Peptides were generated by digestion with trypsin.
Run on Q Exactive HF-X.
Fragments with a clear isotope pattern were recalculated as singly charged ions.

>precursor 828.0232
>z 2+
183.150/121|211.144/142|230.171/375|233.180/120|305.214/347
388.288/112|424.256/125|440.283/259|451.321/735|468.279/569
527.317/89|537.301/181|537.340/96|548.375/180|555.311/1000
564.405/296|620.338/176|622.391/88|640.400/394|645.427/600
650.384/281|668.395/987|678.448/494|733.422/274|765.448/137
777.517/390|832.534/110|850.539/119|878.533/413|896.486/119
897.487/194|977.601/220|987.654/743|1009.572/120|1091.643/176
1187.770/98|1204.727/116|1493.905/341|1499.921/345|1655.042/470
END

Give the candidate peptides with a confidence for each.
[+304.2071]-YSLPIVNLK[+304.2071]
Conf.: 99%
Other possibilities: none in contention

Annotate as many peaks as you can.
183.15 -> LP-CO internal | 211.14 -> LP internal | 305.21 -> intact tag | 424.26 -> PIVN internal | 440.28 -> a(1) | 451.32 -> y(1) | 468.28 -> b(1) | 527.32 -> a(2) | 537.30 -> b(2)-H2O | 537.34 -> PIVNL internal | 555.31 -> b(2) | 564.41 -> y(2) | 640.40 -> a(3) | 650.38 -> b(3)-H2O | 668.40 -> b(3) | 678.45 -> y(3) | 765.45 -> b(4) | 777.52 -> y(4) | 850.54 -> a(5) | 878.53 -> b(5) | 977.60 -> b(6) | 987.65 -> y(6) | 1091.64 -> b(7) | 1187.77 -> y(8) | 1204.73 -> b(8) | 1655.04 -> prec

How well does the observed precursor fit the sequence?
The deviation from the calculated m/z of 828.0230 is +0.2 ppm.

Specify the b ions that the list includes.
b1, b2, b3, b4, b5, b6, b7 and b8.